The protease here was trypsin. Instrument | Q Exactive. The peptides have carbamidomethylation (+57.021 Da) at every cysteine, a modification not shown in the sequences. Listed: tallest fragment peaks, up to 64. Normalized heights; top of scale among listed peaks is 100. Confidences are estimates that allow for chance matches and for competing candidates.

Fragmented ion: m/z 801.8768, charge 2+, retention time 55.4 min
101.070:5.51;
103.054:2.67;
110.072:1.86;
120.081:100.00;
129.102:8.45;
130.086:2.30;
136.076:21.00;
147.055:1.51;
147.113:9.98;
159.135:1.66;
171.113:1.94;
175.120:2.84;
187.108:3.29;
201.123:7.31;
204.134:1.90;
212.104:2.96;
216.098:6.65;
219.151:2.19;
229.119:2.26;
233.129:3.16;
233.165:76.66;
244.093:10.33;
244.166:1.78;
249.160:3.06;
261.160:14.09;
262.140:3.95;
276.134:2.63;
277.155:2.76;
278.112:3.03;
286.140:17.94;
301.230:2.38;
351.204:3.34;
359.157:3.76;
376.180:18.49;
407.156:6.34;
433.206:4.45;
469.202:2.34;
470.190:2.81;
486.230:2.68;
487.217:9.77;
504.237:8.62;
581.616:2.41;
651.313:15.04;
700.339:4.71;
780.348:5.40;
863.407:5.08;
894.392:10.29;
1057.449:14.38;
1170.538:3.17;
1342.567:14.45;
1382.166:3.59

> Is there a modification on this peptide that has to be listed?
No.

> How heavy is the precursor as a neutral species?
1601.739 Da, which is the difference m/z − 1.00728 multiplied by 2.

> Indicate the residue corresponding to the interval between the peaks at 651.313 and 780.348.
The spacing of 129.035 matches glutamate (E), whose residue mass is 129.043.

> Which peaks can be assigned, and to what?
147.113 y1, 262.140 y2, 376.180 y3, 504.237 y4, 651.313 y5, 780.348 y6, 894.392 y7, 1057.449 y8, 1170.538 y9, 1342.567 y11, 261.160 b2, 433.206 b4, 129.102 y1-H2O, 130.086 y1-NH3, 359.157 y3-NH3, 486.230 y4-H2O, 487.217 y4-NH3, 233.165 a2, 171.113 internal IG, 201.123 internal DL-CO, 216.098 internal NE-CO, 229.119 internal DL, 244.093 internal NE, 249.160 internal LY-CO, 276.134 internal FQ, 277.155 internal LY, 278.112 internal YN, 286.140 internal IGD, 407.156 internal YNE, 101.070 imm. Q, 120.081 imm. F, 136.076 imm. Y

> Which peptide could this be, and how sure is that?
{"FIGDLYNEFQNDK": 0.99}

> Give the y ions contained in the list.
y1, y2, y3, y4, y5, y6, y7, y8, y9 and y11.

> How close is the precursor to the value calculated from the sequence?
Calculated m/z: 801.8754; error: +1.8 ppm.

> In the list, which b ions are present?
b2 and b4.

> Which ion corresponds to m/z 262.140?
What appears at m/z 262.140 is y2, namely the last 2 residues (DK), charge 1+.